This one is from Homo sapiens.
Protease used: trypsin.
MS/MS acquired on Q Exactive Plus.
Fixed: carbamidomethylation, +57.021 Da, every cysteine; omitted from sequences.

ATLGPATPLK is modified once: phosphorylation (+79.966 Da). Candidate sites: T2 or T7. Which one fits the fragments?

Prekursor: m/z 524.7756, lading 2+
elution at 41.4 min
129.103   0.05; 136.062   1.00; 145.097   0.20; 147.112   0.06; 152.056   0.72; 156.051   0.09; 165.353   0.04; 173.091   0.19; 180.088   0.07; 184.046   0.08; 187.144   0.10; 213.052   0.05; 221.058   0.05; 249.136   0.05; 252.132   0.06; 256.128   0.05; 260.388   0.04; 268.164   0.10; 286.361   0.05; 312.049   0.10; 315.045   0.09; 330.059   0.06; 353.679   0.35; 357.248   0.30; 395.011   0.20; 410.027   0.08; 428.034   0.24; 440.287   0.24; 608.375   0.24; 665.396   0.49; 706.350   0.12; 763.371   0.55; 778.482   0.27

The site is T7, that is, ATLGPAT[Phospho]PLK. The modification must be on T7, not on T2, to fit b2 at 173.091, y6++ at 353.679 and y7 at 763.371.

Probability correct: 99%
Ions assigned:
  129.103 y1-H2O
  145.097 a2
  147.112 y1
  173.091 b2
  268.164 b3-H2O
  353.679 y6++
  357.248 y3
  440.287 y4-H3PO4
  608.375 y6-H3PO4
  665.396 y7-H3PO4
  706.350 y6
  763.371 y7
  778.482 y8-H3PO4